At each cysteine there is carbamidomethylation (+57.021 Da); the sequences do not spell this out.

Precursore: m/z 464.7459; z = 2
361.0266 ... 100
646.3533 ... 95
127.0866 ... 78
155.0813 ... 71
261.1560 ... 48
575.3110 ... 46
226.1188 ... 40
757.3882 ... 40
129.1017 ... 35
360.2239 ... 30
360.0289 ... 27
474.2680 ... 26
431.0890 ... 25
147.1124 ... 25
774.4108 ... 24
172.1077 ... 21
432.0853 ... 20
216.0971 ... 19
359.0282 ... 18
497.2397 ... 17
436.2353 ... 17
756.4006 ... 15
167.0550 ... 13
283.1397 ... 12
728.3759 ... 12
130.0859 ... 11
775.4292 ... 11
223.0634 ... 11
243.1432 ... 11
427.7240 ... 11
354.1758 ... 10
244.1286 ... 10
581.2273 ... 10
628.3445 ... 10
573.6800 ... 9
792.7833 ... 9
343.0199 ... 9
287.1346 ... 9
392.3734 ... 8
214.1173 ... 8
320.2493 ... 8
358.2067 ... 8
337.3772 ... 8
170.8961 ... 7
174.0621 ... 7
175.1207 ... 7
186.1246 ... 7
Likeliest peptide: GPQATNVNK [secure]
Modified residues: none; Monoisotopic mass: 927.4774 Da; Precursor error: -0.2 ppm; Intensity explained: 66%; Bond coverage: 8 of 8; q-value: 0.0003; Measured neutral mass: 927.477 Da
Fragment ions:
646.3533 → y6
127.0866 → a2
155.0813 → b2
261.1560 → y2
575.3110 → y5
226.1188 → internal-PQ
757.3882 → y7-NH3
129.1017 → y1-H2O
360.2239 → y3
474.2680 → y4
147.1124 → y1
774.4108 → y7
216.0971 → internal-TN
436.2353 → y8++
756.4006 → y7-H2O
283.1397 → b3
130.0859 → y1-NH3
243.1432 → y2-H2O
427.7240 → y8-NH3++
354.1758 → b4
244.1286 → y2-NH3
628.3445 → y6-H2O
287.1346 → internal-ATN
214.1173 → internal-NV
186.1246 → internal-NV-CO

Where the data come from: Enzyme: trypsin. Acquired on Q Exactive HF with HCD.